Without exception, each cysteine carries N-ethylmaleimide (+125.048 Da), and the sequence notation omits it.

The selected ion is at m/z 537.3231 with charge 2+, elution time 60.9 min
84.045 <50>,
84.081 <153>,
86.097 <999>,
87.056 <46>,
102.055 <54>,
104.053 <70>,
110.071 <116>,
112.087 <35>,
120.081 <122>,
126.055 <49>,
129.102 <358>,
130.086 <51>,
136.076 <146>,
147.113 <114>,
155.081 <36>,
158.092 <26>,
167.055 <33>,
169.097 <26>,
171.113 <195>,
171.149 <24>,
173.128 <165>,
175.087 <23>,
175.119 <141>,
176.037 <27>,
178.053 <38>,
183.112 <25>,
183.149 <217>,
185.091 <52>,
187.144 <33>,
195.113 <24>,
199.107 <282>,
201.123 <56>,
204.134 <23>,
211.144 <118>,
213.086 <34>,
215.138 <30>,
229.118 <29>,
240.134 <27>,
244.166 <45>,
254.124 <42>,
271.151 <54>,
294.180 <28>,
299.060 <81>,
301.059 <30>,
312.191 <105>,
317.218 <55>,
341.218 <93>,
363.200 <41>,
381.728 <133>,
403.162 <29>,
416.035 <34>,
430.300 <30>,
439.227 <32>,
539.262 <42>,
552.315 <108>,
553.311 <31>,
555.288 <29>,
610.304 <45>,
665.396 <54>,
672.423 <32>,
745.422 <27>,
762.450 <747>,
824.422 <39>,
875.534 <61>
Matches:
1. TPIPILTYR (confident, 99%)
Mods: none
Precursor mass error: +3.3 ppm
Share of listed intensity explained: 58%
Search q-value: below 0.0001
Order not shown by the fragments: T1-P2, T7-Y8
Peaks accounted for:
175.12,y1
439.23,y3
552.32,y4
665.40,y5
762.45,y6
381.73,y6(2+)
875.53,y7
199.11,b2
312.19,b3
158.09,y1-NH3
745.42,y6-NH3
294.18,b3-H2O
171.11,a2
183.15,internal-PI-CO
187.14,internal-LT-CO
211.14,internal-PI
215.14,internal-LT
86.10,immonium L/I
112.09,immonium R-NH3
136.08,immonium Y

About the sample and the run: Sampled organism(s): Rattus norvegicus. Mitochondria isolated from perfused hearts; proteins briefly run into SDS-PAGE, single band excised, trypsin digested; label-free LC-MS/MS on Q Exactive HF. The sample: material: cardiac mitochondria; treatment: ex vivo ischemia-reperfusion; medium: hyperglycemic Krebs-Henseleit buffer. The proteins underwent trypsin digestion. The instrument was Q Exactive HF.